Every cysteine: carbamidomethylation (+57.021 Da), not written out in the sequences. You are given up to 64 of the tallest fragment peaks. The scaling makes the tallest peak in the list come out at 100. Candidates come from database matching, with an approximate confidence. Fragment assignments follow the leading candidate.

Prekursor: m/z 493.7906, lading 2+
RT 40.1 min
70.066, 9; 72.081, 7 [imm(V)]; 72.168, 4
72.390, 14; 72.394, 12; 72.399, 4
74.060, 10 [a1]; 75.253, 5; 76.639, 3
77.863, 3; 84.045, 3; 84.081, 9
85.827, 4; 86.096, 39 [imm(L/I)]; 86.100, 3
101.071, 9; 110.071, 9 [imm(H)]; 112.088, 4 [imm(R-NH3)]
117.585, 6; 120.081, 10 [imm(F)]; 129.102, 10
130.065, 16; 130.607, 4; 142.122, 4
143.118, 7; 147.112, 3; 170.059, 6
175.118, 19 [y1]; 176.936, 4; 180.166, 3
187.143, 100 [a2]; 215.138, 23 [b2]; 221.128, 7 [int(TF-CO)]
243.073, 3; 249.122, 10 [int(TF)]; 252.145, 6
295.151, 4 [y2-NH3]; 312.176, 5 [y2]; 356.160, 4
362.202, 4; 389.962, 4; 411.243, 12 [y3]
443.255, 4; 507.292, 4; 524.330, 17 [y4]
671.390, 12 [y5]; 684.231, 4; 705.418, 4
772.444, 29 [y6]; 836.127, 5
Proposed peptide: TLTFLVHR
Probability: 0.99
Other possibilities: none
Formula: C46H75N13O11
Cleavages seen: 6 of 7
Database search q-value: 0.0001
From protein: Bifunctional uridylyltransferase/uridylyl-removing enzyme (glnD, A0A0K2GAR8)
Position in protein: 535-542
Residues whose order the peaks leave open: T1-L2

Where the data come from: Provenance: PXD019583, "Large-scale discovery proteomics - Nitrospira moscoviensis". The sample was sourced from Nitrospira moscoviensis. Experimental condition: run type: fraction series; strain: M-1; genome: NZ_CP011801.1; material: cells; medium: NOB mineral salts medium with nitrite; setting: membrane bioreactor, steady state; extract: soluble protein fraction, high pH reversed-phase fractionated; fraction: high pH fraction 7. Protein cleavage by trypsin. These spectra were measured on Q Exactive.